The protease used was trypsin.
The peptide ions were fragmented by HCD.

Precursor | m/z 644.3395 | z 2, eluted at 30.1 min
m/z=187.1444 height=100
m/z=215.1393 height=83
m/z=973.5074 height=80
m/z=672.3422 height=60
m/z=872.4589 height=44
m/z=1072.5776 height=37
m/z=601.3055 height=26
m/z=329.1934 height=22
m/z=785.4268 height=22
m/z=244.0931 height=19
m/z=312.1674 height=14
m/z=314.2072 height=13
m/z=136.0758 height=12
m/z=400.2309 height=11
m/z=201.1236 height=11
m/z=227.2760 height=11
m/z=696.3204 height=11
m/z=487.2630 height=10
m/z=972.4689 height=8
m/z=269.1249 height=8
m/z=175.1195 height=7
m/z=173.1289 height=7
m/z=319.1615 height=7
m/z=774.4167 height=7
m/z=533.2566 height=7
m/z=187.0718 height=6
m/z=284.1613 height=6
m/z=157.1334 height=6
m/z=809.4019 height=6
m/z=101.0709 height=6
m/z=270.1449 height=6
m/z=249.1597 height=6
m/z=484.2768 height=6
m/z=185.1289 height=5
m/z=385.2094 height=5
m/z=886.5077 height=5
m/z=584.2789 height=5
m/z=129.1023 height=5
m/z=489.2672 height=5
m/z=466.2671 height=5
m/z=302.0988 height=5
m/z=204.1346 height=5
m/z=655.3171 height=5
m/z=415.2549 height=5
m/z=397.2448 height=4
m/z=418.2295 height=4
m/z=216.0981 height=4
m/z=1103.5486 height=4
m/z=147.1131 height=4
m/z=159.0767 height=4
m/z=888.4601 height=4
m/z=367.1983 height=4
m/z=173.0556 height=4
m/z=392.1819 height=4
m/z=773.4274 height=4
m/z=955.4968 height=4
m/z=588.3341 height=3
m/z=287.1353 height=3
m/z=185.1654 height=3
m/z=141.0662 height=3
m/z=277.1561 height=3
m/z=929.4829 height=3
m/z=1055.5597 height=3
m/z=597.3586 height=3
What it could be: {"LANTNWVENVK": "fairly confident"}
Modifications: none; Calculated monoisotopic mass: 1286.6619 Da; Precursor mass error: +2.0 ppm; Matched intensity: 5%; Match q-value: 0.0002; Precursor neutral mass: 1286.664 Da; Peptide ends: one end was not made by the enzyme; Residues whose order the peaks leave open: L1-A2, N3-T4, E8-V10
Labelled peaks: y1-H2O 129.1023 | y1 147.1131 | a2 157.1334 | b2 185.1289 | y4 489.2672 | y5 588.3341 | y6 774.4167 | y7 888.4601 | y9 1103.5486